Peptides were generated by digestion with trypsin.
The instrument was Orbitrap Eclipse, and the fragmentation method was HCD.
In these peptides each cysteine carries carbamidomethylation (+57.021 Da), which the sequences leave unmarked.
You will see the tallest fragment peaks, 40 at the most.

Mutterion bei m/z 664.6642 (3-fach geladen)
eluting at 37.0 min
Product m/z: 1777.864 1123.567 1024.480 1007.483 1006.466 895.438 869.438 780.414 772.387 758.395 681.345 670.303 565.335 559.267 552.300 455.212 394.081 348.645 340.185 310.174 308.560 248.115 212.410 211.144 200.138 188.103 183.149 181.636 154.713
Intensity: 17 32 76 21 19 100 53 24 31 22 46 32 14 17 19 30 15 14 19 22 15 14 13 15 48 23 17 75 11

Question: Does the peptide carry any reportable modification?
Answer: None.

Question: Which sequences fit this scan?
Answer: AKPLEDSQVEDVEEIYK
P(correct): 0.99

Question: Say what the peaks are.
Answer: y7 895.44; y8 1024.48; b8 869.44; b2 200.14; y5 681.35; internal PLEDSQ 670.30; y9 1123.57; internal PLED 455.21; y6 780.41; y2 310.17; internal PLE 340.19; y8-H2O 1006.47; y4 552.30; internal PL-CO 183.15; internal PL 211.14

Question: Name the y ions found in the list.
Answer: y2, y4, y5, y6, y7, y8 and y9.

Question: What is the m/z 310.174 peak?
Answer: m/z 310.174 is assigned as y2, that is, the last 2 residues (YK), charge 1+.

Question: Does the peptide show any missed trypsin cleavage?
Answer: Missed cleavages: none.

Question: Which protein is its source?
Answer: Sterol 3-beta-glucosyltransferase (ATG26, Q06321), residues 481 to 497.